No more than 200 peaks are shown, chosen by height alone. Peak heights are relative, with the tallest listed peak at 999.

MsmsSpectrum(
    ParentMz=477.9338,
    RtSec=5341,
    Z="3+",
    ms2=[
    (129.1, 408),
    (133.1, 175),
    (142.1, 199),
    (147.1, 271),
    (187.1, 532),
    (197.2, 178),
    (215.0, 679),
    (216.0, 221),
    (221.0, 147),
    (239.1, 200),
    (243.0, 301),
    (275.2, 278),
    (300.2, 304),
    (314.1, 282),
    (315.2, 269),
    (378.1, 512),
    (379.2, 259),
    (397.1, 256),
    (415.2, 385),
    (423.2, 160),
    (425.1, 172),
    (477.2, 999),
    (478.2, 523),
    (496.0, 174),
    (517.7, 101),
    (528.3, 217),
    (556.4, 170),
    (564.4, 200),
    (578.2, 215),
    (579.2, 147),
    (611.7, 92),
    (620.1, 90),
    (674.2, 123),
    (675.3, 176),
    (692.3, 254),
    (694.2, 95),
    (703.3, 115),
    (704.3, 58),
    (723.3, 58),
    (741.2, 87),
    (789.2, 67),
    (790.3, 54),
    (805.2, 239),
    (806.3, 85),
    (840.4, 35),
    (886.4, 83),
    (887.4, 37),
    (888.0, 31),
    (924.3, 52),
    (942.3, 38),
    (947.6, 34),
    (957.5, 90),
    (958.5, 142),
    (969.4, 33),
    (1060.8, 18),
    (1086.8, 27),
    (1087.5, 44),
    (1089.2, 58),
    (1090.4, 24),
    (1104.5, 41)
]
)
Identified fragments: 147.1 y1, 275.2 y2, 378.1 y3, 239.1 y4²⁺, 578.2 y5, 692.3 y6, 805.2 y7, 1104.5 y10, 215.0 b2, 314.1 b6²⁺, 129.1 y1-H2O, 886.4 y8-H2O, 958.5 y9-NH3, 1087.5 y10-NH3, 197.2 b2-H2O, 187.1 a2, 300.2 a3, 806.3 y7 iso1, 887.4 y8-H2O iso1
Best hit: ITLEAVLNTVCQK (0.99)
Mods: none
Theoretical neutral mass: 1430.7803 Da
Precursor error: -0.5 ppm
Intensity explained: 42%
Backbone bonds with an ion: 9 of 12
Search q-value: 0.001
Protein match: Zinc finger CCHC domain-containing protein 17 (zcchc17.L, A0A1L8HE75)
Taxon: Xenopus laevis
Neutral mass: 1430.780 Da
Order not shown by the fragments: I1-T2, E4-V6

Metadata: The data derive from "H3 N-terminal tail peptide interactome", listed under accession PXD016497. The sample comes from Xenopus laevis. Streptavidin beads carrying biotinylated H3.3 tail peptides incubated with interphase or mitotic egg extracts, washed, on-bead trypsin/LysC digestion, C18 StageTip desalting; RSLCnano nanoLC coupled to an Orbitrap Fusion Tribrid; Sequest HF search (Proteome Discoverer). Sample conditions: material: egg extract; extract: biotinylated H3.3 N-terminal tail peptide pull-down, streptavidin beads. Protease used: trypsin. Tandem mass spectra were obtained by HCD. Expect fragment mass errors of up to 0.5 m/z.